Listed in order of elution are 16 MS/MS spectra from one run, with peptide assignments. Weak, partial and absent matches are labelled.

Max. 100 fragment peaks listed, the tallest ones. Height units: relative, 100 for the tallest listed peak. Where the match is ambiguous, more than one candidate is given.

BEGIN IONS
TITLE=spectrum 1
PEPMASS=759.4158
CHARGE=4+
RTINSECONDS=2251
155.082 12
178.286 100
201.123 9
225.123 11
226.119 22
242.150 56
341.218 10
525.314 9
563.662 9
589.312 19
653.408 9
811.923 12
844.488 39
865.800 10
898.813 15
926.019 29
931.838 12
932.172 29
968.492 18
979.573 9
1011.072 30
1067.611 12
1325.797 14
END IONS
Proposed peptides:
1. IQVTGSEGELGIYPGHAPLLTAIKPGM[Oxidation]IR (0.90)
Peak identities: internal-PG 155.082; internal-VT 201.123; b2-NH3 225.123; b2 242.150; b3 341.218; y5-CH4SO 525.314; y5 589.312; y6-CH4SO 653.408; y16++ 844.488; y26+++ 898.813; y17++ 926.019; y27+++ 931.838; y27+++ iso1 932.172; y19++ 1011.072; y20++ 1067.611; y12 1325.797

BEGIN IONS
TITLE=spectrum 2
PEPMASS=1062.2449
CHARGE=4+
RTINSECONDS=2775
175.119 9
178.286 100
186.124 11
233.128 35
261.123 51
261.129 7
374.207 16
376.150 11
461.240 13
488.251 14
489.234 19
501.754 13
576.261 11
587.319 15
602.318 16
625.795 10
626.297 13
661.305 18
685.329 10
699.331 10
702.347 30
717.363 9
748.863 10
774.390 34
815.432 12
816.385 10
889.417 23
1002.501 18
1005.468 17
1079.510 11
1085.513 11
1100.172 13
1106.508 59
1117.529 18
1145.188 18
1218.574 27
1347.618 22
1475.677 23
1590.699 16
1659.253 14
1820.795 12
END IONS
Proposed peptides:
1. LDPYINVDPGTM[Oxidation]SPIQHGEVFVTEDGAETDLDLGHYER (0.90)
Peak identities: y1 175.119; internal-PYI 374.207; internal-DPY 376.150; a4 461.240; internal-PYIN 488.251; b4 489.234; y8++ 501.754; internal-PYINV 587.319; b5 602.318; y5 661.305; b6-NH3 699.331; internal-PYINVD 702.347; y6 774.390; b7 815.432; y7 889.417; y8 1002.501; y9 1117.529; y10 1218.574; y11 1347.618; y13 1475.677; y14 1590.699; y16 1820.795

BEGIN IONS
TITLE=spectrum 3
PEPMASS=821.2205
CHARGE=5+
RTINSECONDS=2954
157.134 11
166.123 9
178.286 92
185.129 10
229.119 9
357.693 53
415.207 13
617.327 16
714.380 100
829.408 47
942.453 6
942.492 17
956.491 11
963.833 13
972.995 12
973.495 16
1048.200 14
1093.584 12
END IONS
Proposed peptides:
1. IAYNVEAARVEQRTDLDKLVIEMETNGTIDPEEAIR (0.60)
Peak identities: a2 157.134; b2 185.129; internal-VE 229.119; y6++ 357.693; y7++ 415.207; y5 617.327; y6 714.380; y7 829.408; y8 942.492; b17++ 972.995; b17++ iso1 973.495; b19++ 1093.584

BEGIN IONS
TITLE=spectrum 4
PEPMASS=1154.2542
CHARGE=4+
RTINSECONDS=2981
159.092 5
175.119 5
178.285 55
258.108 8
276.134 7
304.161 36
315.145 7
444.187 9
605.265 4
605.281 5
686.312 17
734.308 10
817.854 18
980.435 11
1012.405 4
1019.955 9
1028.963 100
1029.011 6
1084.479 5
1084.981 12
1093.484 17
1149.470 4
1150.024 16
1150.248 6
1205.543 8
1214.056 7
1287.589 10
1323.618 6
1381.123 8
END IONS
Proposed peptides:
1. QEWQEENTLHEWDEGEFQLEPPLDTEEGRAAADEWDER (0.90)
Peak identities: immonium W 159.092; y1 175.119; b2 258.108; internal-FQ 276.134; y2 304.161; internal-WQ 315.145; b3 444.187; y4 605.265; y18+++ 686.312; y5 734.308; y14++ 817.854; y17++ 980.435; b16-NH3++ 1012.405; y18-H2O++ 1019.955; y18++ 1028.963; y19-H2O++ 1084.479; y19-H2O++ iso1 1084.981; y19++ 1093.484; b18-H2O++ 1149.470; y20++ 1150.024; y21-NH3++ 1205.543; y21++ 1214.056; y22++ 1287.589

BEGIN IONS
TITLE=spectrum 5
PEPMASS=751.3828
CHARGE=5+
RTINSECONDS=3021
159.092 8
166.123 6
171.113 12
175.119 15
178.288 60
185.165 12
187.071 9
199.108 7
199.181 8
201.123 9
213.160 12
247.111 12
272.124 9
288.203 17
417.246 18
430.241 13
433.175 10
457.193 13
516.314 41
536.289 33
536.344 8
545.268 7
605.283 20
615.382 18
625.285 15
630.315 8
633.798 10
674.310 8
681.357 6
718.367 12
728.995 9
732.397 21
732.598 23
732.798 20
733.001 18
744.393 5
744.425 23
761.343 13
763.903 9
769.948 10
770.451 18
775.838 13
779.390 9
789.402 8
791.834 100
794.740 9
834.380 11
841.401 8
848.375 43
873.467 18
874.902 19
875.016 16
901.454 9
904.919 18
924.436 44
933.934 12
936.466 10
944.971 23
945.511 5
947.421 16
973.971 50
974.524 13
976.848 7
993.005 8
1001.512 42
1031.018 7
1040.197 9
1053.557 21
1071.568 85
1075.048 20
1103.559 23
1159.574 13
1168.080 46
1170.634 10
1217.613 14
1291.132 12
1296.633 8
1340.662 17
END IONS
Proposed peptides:
1. VATSLREHIKLHNM[Oxidation]EDLFGEVM[Oxidation]VPTEEVVEIR (0.90)
Peak identities: b2 171.113; y1 175.119; y2 288.203; y3 417.246; internal-GEVM[Oxidation] 433.175; internal-PTEE 457.193; y4 516.314; y9++ 536.289; y5 615.382; y6 744.425; y7 873.467; y8 974.524; y9-H2O 1053.557; y9 1071.568; y10 1170.634

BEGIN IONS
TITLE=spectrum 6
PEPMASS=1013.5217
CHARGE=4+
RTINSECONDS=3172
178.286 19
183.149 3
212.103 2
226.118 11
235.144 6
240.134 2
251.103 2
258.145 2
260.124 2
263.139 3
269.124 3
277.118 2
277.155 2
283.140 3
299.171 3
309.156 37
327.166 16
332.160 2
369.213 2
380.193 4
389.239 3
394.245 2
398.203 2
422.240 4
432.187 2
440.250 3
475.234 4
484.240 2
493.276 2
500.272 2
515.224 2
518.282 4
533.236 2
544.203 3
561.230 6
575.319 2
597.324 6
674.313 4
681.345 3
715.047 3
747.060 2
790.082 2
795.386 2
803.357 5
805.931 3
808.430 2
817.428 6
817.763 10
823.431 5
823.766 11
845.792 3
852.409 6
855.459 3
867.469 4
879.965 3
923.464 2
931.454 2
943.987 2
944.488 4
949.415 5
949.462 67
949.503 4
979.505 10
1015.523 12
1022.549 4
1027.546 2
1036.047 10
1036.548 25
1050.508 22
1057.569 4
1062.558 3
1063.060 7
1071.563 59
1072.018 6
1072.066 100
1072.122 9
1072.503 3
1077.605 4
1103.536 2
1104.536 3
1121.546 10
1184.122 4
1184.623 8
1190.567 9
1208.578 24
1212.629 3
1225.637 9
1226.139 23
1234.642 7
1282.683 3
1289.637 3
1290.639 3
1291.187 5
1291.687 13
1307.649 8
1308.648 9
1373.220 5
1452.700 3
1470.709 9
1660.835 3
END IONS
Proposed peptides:
1. LPSALDNRPLKFEEFEALAPQTIYVSATPGNYELEK (0.99)
Peak identities: a2 183.149; internal-PQ 226.118; internal-YV-CO 235.144; y2-H2O 258.145; internal-SAT 260.124; internal-YV 263.139; internal-PGN 269.124; internal-FE 277.118; internal-IY 277.155; internal-PQT-H2O 309.156; internal-PQT 327.166; b4 369.213; y3 389.239; internal-APQT 398.203; internal-PGNY 432.187; internal-PQTI 440.250; y8++ 475.234; internal-PSALD 484.240; y4-H2O 500.272; y4 518.282; internal-PGNYE 561.230; b6 597.324; internal-PGNYEL 674.313; y5 681.345; b20+++ 747.060; y6 795.386; b14++ 805.931; b22+++ 823.431; b22+++ iso1 823.766; y7 852.409; b8 867.469; y8-H2O 931.454; b16++ 943.987; b16++ iso1 944.488; y8 949.462; b17++ 979.505; b18++ 1036.047; b18++ iso1 1036.548; y9 1050.508; b19-H2O++ 1062.558; b19-NH3++ 1063.060; b19++ 1071.563; b19++ iso1 1072.066; b10 1077.605; y10-H2O 1103.536; y10-H2O iso1 1104.536; y10 1121.546; b21++ 1184.122; b21++ iso1 1184.623; y11-H2O 1190.567; y11 1208.578; b22-H2O++ 1225.637; b22-NH3++ 1226.139; b22++ 1234.642; b23-NH3++ 1282.683; y12-H2O 1289.637; y12-H2O iso1 1290.639; b23++ 1291.187; b23++ iso1 1291.687; y12 1307.649; y12 iso1 1308.648; y13-H2O 1452.700; y13 1470.709

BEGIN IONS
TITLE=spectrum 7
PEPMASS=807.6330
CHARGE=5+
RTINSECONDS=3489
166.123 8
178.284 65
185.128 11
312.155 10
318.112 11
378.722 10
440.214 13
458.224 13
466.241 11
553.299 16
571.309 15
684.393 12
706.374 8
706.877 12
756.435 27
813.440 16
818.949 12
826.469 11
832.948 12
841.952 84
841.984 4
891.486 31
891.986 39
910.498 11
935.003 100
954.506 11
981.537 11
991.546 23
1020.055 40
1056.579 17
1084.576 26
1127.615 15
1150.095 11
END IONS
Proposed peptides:
1. AGIDTIIAAGSKPGVIGDVMEGISVGTLFHAQATPLENRK (0.90)
Peak identities: internal-IA 185.128; internal-MEG 318.112; y6++ 378.722; b5-H2O 440.214; b5 458.224; b6-H2O 553.299; b6 571.309; b7 684.393; y12++ 706.374; y12++ iso1 706.877; y6 756.435; y14++ 813.440; b18++ 818.949; b9 826.469; y15-H2O++ 832.948; y15++ 841.952; y16++ 891.486; y16++ iso1 891.986; y17++ 935.003; y18++ 991.546; y19++ 1020.055; y9 1056.579; y20++ 1084.576; y10 1127.615; y21++ 1150.095

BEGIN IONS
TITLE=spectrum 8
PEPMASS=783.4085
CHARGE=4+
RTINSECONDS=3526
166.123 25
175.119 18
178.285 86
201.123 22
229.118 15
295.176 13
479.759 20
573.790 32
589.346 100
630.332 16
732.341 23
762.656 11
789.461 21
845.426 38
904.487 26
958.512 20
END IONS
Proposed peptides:
1. GHHTDIAIIMGLAGNEPATVDIDSIPGFIR (0.90)
Peak identities: y1 175.119; internal-TV 201.123; internal-DI 229.118; y5++ 295.176; b9++ 479.759; b11++ 573.790; y5 589.346; b12++ 630.332; b7 732.341; y7 789.461; b8 845.426; y8 904.487; b9 958.512

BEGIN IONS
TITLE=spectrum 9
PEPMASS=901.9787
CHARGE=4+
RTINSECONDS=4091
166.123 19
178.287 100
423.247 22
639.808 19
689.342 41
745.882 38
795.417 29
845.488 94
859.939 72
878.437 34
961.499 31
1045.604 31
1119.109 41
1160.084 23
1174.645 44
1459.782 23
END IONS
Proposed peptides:
1. ERVLEGGEGHDVVLVEIGGTVGDIESLPFLEAIR (0.90)
Peak identities: y7++ 423.247; b12++ 639.808; b13++ 689.342; b14++ 745.882; b15++ 795.417; y7 845.488; b16++ 859.939; y9 1045.604; y10 1174.645; y13 1459.782

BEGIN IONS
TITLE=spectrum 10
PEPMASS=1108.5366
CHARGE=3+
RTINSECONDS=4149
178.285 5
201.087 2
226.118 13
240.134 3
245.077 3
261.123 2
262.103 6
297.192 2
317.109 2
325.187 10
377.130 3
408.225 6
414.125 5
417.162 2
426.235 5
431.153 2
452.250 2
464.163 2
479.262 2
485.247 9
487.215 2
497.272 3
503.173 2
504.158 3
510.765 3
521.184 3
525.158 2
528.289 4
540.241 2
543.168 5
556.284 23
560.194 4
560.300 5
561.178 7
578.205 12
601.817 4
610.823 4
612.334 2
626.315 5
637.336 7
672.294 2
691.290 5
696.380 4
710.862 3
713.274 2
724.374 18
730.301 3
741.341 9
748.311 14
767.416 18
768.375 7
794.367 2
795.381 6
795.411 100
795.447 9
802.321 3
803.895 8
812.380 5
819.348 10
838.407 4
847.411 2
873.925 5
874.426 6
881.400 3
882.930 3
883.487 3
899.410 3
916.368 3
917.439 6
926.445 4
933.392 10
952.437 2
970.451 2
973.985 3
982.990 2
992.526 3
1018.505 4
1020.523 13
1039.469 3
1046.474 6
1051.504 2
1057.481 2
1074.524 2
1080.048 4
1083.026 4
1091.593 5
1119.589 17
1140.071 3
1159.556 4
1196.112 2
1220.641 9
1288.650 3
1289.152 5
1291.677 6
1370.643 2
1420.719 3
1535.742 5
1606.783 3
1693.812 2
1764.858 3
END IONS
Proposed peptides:
1. RAAGEAPAAPQVTAEDASASLAELLNAGLGGSDNE (0.99)
Peak identities: internal-EA 201.087; internal-PQ 226.118; internal-APA 240.134; y2-NH3 245.077; y2 262.103; internal-SDN 317.109; internal-PQV 325.187; y3 377.130; internal-TAED 417.162; internal-PQVT 426.235; y4 464.163; b5 485.247; internal-PQVTA 497.272; y5-H2O 503.173; y5-NH3 504.158; b11++ 510.765; y5 521.184; a6 528.289; b6 556.284; y6-H2O 560.194; b12++ 560.300; y6-NH3 561.178; y6 578.205; b13-H2O++ 601.817; b13++ 610.823; internal-PQVTAE 626.315; b14-H2O++ 637.336; y7 691.290; a8 696.380; b15++ 710.862; b8 724.374; y8-H2O 730.301; y8 748.311; a9 767.416; b16++ 768.375; b17-NH3++ 795.381; b9 795.411; y9-NH3 802.321; b17++ 803.895; y9 819.348; b18-H2O++ 838.407; b18++ 847.411; b19-H2O++ 873.925; b19-H2O++ iso1 874.426; b19++ 882.930; y10-NH3 916.368; b20-H2O++ 917.439; b20++ 926.445; y10 933.392; b21-H2O++ 973.985; b21++ 982.990; a11 992.526; b22++ 1018.505; b11 1020.523; y11 1046.474; b23-NH3++ 1074.524; b23++ 1083.026; a12 1091.593; b12 1119.589; y12 1159.556; b25++ 1196.112; b13 1220.641; b27++ 1288.650; b27++ iso1 1289.152; b14 1291.677; b15 1420.719; b16 1535.742; b17 1606.783; b18 1693.812; b19 1764.858

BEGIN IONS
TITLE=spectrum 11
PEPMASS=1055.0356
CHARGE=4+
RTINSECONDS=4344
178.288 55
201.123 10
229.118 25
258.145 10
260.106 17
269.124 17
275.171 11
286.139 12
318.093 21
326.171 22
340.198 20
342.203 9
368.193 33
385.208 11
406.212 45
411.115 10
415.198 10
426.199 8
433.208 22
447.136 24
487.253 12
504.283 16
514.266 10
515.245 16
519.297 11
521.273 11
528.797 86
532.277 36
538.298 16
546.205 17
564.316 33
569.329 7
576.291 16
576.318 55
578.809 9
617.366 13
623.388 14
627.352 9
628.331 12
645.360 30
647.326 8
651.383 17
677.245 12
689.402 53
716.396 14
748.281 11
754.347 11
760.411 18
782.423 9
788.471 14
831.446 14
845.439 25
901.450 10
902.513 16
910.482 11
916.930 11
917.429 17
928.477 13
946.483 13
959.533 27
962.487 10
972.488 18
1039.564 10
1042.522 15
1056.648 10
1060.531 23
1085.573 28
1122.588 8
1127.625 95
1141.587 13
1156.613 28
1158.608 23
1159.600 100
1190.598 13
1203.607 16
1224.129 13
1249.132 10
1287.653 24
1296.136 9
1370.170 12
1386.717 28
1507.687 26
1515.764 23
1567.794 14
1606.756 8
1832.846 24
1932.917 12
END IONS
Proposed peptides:
1. FGVEVIAETNVPLDPNVHQAIAMVESDDVAPGNVLGIMQK (0.90)
Peak identities: internal-VE-CO 201.123; internal-VE 229.118; y2-NH3 258.145; internal-MQ 260.106; internal-PGN 269.124; y2 275.171; internal-GVE 286.139; internal-SDD 318.093; internal-PLD 326.171; internal-EVI 342.203; internal-PGNV 368.193; internal-GVEV 385.208; y3 406.212; b4-H2O 415.198; internal-DPNV 426.199; b4 433.208; internal-ESDD 447.136; a5 504.283; b5-H2O 514.266; y4 519.297; y10++ 528.797; b5 532.277; internal-PGNVLG 538.298; y11++ 564.316; internal-PNVHQ 576.291; y5 576.318; a6 617.366; b6-H2O 627.352; b6 645.360; internal-PNVHQA 647.326; y6 689.402; b7 716.396; y7 788.471; b8 845.439; y8 902.513; b9-H2O 928.477; b9 946.483; y9 959.533; y10-NH3 1039.564; b10-H2O 1042.522; b10 1060.531; b21++ 1122.588; y11 1127.625; b11-H2O 1141.587; b11 1159.600

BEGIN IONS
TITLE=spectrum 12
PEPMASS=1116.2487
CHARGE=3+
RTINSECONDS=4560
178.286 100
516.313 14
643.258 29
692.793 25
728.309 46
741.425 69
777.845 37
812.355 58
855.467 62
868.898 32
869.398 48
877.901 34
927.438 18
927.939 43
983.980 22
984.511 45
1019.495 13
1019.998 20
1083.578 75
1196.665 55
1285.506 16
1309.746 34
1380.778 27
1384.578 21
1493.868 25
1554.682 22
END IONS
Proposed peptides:
1. VHFQQADDDNDVAVSLVIALIVENPQQQLK (0.90)
Peak identities: y4 516.313; b11++ 643.258; b12++ 692.793; b13++ 728.309; y6 741.425; b14++ 777.845; b15-H2O++ 812.355; y7 855.467; b16-H2O++ 868.898; b16-H2O++ iso1 869.398; b16++ 877.901; b17++ 927.438; b18++ 983.980; y8 984.511; b19++ 1019.495; b19++ iso1 1019.998; y9 1083.578; y10 1196.665; b11 1285.506; y11 1309.746; y12 1380.778; b12 1384.578; y13 1493.868; b14 1554.682

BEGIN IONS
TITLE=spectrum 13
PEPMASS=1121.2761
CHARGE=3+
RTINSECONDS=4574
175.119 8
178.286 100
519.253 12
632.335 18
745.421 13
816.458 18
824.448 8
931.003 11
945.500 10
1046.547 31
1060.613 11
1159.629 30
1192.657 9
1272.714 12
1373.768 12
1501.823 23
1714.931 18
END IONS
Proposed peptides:
1. VGTLPSHLAALMQTNINVQTLLTEAILTENR (0.90)
Peak identities: y1 175.119; y4 519.253; y5 632.335; y6 745.421; y7 816.458; b16++ 824.448; b18++ 931.003; y8 945.500; y9 1046.547; b11 1060.613; y10 1159.629; y11 1272.714; y12 1373.768; y13 1501.823; y15 1714.931

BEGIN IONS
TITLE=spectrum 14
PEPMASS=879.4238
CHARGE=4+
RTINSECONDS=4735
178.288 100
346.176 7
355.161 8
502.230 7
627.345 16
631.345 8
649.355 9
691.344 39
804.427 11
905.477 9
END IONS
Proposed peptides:
1. FSLSTLPAADFPNLDDWQSEVEFTLPQATM[Oxidation]K (0.60)
Peak identities: y6++ 346.176; internal-PAAD 355.161; internal-PAADF 502.230; y6-CH4SO 627.345; b6-H2O 631.345; b6 649.355; y6 691.344; y7 804.427; y8 905.477

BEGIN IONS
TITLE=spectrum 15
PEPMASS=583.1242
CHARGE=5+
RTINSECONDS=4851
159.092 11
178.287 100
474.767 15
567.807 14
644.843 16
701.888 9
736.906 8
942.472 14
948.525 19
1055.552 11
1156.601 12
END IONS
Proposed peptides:
1. LRHELALDWPGIAVALTLMDDIAHLK (0.90)
Peak identities: immonium W 159.092; b8++ 474.767; b9++ 567.807; b11++ 644.843; b13++ 736.906; y8 942.472; b8 948.525; y9 1055.552; y10 1156.601

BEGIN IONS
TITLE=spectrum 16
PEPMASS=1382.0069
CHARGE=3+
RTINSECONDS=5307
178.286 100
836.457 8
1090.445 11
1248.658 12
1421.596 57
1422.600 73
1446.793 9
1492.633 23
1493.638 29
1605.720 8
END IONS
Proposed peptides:
1. LEEHGALANTIVVVATASESAALQYLAPYAGC[Carbamidomethyl]AMGEYFR (0.60)
Peak identities: b17-H2O++ 836.457; y9 1090.445; b12 1248.658; y12 1421.596; y12 iso1 1422.600; b14 1446.793; y13 1492.633; y13 iso1 1493.638; y14 1605.720

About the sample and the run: Sample origin: Escherichia coli. The study develops and validates false-discovery-rate estimation for protein-protein interactions identified by crosslinking mass spectrometry in E. coli. In this dataset, complexes affinity-purified from E. coli K12 strains with endogenously SPA-tagged RpoB, NusG or YacL were crosslinked with the photoactivatable crosslinker sulfo-SDA. Crosslinked peptides were separated by size exclusion and acquired per fraction in duplicate injections to map the binding site of YacL on RNA polymerase. Sample details: run type: fraction series; strain: K12; material: affinity pull-down eluate from cell lysate; genotype: SPA-tagged nusG; treatment: anti-FLAG pull-down, bait NusG; extract: sulfo-SDA crosslinked tryptic peptides, peptide size exclusion fraction; fraction: SEC fraction 05. Protein digestion was performed with trypsin. Acquisition was done on Orbitrap Fusion Lumos.